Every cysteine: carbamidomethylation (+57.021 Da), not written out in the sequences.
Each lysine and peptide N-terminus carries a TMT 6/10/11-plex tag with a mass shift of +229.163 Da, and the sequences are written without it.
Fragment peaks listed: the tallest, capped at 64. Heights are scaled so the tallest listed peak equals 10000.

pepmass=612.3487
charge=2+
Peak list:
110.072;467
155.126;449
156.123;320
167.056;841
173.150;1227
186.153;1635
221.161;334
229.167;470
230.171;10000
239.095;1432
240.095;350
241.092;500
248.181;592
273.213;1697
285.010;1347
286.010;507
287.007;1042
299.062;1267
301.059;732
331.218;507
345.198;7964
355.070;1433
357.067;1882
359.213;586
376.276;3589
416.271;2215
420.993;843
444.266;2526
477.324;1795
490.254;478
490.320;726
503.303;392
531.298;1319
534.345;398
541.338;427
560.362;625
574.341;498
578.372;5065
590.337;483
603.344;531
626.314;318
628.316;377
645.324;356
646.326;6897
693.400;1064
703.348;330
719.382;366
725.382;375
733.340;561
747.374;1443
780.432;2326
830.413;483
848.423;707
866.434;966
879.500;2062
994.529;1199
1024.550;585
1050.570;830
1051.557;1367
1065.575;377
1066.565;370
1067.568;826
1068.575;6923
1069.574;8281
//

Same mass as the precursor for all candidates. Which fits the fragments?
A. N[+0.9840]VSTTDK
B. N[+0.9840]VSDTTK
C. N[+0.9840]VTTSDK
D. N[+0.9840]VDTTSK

B: N[+0.9840]VSDTTK. Ion matches (b and y): 8 for A, 12 for B, 6 for C and 6 for D.

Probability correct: 99%
Peak labels:
intact tag 230.171
b1 345.198
b4 646.326
y3 578.372
y1 376.276
b2 444.266
y5 780.432
a2 416.271
y6 879.500
y2 477.324
b5 747.374
b3 531.298
y4 693.400
b6 848.423
y3-H2O 560.362
precursor-H2O^2 603.344
b6-H2O 830.413
a3 503.303
b4-H2O 628.316
a5 719.382